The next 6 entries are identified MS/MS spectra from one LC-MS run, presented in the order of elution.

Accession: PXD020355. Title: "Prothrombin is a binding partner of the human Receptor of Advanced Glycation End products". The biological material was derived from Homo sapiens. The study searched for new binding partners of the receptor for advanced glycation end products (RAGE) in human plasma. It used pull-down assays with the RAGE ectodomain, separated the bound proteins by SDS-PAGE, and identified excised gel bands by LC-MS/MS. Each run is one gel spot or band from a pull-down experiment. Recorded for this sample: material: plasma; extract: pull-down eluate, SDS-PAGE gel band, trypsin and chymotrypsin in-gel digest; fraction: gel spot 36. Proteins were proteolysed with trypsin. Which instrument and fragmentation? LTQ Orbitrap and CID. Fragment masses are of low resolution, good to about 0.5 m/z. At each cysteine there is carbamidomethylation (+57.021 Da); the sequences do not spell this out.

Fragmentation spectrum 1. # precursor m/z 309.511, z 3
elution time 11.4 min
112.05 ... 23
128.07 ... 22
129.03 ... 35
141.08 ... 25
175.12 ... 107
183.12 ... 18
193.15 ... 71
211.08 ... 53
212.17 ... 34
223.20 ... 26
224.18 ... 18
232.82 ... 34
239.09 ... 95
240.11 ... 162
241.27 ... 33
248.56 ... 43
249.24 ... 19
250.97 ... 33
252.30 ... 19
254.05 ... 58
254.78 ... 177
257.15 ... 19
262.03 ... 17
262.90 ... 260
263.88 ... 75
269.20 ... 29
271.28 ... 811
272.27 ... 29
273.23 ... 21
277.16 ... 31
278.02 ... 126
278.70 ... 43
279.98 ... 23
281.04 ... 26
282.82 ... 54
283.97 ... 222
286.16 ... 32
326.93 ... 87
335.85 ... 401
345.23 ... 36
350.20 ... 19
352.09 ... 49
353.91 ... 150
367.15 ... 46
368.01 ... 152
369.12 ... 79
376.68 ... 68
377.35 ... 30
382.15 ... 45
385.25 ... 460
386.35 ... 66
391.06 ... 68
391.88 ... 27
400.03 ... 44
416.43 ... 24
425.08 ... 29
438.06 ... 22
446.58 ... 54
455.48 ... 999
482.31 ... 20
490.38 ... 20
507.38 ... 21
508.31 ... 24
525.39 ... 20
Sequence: QQERPIR
Confidence in the match: 0.99
Species: Homo sapiens; Order not shown by the fragments: P5-I6
Peaks accounted for: y1 (175.12), b2-H2O (239.09), b2-NH3 (240.11), b4-H2O++ or y4-NH3++ (262.90), y4++ (271.28), y5-H2O++ (326.93), y5++ (335.85), y3 (385.25)

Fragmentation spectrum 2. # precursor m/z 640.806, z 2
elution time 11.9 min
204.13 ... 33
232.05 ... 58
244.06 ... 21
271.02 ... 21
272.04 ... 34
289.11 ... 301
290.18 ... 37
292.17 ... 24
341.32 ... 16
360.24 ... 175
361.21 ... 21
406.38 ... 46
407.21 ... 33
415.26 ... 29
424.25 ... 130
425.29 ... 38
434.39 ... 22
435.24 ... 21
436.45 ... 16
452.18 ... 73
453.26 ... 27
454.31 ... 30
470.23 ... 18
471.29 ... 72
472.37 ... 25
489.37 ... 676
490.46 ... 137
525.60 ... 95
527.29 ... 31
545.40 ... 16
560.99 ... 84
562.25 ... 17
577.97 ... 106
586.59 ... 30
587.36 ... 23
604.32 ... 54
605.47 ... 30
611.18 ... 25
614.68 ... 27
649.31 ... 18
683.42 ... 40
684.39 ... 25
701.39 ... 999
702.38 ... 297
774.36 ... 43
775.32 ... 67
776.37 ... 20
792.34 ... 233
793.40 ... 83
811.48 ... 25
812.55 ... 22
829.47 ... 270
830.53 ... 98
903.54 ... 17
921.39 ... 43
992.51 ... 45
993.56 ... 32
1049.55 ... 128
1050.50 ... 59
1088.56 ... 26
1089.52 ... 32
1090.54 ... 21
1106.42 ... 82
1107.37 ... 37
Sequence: CAGYKPDEGKR
Confidence in the match: 0.99
Species: Homo sapiens; Order not shown by the fragments: G9-K10
Peaks accounted for: a2 (204.13), b2 (232.05), b3-H2O (271.02), b3 (289.11), y3 (360.24), y3 isotope (361.21), y7++ (415.26), a4 (424.25), b4 (452.18), b4 isotope (453.26), y4-H2O (471.29), y4-H2O isotope (472.37), y4 (489.37), y4 isotope (490.46), y9++ (525.60), y10++ (560.99), b5-H2O (562.25), y5 (604.32), y6-H2O (683.42), y6 (701.39), y6 isotope (702.38), b7-H2O (774.36), b7-NH3 (775.32), b7-NH3 isotope (776.37), b7 (792.34), b7 isotope (793.40), y7-H2O (811.48), y7 (829.47), y7 isotope (830.53), b8 (921.39), y8 (992.51), y8 isotope (993.56), y9 (1049.55), y9 isotope (1050.50), b10-H2O (1088.56), b10-NH3 (1089.52), b10-NH3 isotope (1090.54), b10 (1106.42), b10 isotope (1107.37)

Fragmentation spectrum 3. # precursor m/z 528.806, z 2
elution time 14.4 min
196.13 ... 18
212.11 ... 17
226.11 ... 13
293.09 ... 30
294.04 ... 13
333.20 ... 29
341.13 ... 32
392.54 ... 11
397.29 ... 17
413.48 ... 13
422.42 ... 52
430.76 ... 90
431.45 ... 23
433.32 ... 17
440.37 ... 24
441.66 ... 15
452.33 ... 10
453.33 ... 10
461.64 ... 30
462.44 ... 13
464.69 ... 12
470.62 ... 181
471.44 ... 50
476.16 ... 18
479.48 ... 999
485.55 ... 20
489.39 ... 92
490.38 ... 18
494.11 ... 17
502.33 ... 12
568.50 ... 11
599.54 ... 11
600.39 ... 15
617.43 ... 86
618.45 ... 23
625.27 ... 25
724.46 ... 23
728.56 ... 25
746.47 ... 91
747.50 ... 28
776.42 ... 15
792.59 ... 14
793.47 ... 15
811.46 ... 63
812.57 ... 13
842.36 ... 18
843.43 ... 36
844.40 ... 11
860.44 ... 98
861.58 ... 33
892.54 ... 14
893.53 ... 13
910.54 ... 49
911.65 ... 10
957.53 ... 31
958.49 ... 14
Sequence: VPNEKGVSVK
Confidence in the match: 0.99
Species: Homo sapiens; Order not shown by the fragments: none
Peaks accounted for: b3-H2O (293.09), y3 (333.20), y8++ (430.76), b4 (440.37), y9++ (479.48), y5 (489.39), y5 isotope (490.38), y6 (617.43), y6 isotope (618.45), b6 (625.27), b7 (724.46), y7-H2O (728.56), y7 (746.47), y7 isotope (747.50), b8 (811.46), b8 isotope (812.57), y8-NH3 (843.43), y8-NH3 isotope (844.40), y8 (860.44), y8 isotope (861.58), b9 (910.54), b9 isotope (911.65), y9 (957.53), y9 isotope (958.49)

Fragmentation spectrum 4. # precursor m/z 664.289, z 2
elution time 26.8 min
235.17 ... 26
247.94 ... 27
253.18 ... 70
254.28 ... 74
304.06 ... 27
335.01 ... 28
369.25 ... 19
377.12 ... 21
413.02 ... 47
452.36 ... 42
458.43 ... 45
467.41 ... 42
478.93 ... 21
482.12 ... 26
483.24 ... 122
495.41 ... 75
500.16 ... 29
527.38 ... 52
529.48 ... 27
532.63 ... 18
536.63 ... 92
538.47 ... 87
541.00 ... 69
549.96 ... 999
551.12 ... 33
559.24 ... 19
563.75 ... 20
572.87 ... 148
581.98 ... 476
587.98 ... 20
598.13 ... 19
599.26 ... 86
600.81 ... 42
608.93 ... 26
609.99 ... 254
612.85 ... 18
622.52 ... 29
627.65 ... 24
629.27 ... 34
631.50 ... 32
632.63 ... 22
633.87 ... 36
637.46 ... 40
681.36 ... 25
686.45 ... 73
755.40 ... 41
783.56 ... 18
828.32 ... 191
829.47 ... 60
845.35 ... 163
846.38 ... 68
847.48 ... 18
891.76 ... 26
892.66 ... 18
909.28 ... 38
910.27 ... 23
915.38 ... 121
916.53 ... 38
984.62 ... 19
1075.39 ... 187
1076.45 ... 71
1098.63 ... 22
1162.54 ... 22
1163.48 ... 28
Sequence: GGDPRPTFSCSF
Confidence in the match: 0.99
Species: Homo sapiens; Order not shown by the fragments: G1-D3, P4-R5, P6-T7
Peaks accounted for: y2 (253.18), y3 (413.02), y4-H2O (482.12), b5 (483.24), y4 (500.16), b10++ (538.47), y9++ (549.96), b11-H2O++ (572.87), b11++ (581.98), y5-H2O (629.27), b7 (681.36), b8 (828.32), b8 isotope (829.47), y7 (845.35), y7 isotope (846.38), b9 (915.38), b9 isotope (916.53), b10 (1075.39), b10 isotope (1076.45), b11 (1162.54)

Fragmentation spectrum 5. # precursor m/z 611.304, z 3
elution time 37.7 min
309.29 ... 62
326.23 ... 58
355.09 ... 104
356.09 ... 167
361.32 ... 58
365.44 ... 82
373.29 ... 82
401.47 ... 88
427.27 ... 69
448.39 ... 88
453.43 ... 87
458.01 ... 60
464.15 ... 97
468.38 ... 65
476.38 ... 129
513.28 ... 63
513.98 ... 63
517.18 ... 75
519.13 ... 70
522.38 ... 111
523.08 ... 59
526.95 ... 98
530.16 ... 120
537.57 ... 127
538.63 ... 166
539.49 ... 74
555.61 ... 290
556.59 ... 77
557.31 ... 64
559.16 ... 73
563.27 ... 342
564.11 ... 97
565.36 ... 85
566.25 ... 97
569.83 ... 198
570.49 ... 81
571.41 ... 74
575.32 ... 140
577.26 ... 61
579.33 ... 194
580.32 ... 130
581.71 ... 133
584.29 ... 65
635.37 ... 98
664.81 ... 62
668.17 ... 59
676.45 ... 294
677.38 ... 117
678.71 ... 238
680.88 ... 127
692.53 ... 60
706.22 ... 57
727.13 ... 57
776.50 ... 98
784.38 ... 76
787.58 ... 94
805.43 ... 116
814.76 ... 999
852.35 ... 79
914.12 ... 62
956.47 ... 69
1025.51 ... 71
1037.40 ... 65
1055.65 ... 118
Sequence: SPQELLCGASLISDRW
Confidence in the match: 0.99
Order not shown by the fragments: S1-A9
Peaks accounted for: y2 (361.32), y3 (476.38), b10++ (522.38), y4 (563.27), y4 isotope (564.11), b12++ (635.37), y5 (676.45), y5 isotope (677.38), b15++ (814.76), b9 (956.47)

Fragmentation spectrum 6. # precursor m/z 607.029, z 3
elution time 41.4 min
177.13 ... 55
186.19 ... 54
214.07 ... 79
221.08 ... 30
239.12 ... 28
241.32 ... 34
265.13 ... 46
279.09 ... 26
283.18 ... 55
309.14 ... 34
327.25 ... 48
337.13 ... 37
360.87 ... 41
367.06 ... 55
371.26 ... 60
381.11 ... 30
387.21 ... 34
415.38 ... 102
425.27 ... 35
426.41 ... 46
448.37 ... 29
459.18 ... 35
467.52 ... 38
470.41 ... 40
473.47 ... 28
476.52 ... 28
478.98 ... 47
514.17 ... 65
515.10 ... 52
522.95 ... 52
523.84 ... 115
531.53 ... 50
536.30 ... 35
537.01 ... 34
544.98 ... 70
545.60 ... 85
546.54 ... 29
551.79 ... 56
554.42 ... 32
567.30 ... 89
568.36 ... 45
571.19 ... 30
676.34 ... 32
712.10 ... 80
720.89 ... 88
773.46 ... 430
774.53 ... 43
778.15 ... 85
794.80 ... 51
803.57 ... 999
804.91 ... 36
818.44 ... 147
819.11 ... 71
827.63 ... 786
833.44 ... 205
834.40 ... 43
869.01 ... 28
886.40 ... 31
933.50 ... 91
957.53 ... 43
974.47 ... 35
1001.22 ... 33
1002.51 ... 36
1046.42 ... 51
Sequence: NVPLPVIAELPPKVSVF
Confidence in the match: 0.90
Order not shown by the fragments: N1-V2, P3-E9, P12-S15
Peaks accounted for: a2 (186.19), b2 (214.07), y2 (265.13), a3 (283.18), b10++ (523.84), y6 (676.34), y7 (773.46), y7 isotope (774.53), b15++ (778.15), y15++ (803.57), b16-H2O++ (818.44), b16++ (827.63), y8 (886.40), b9 (933.50)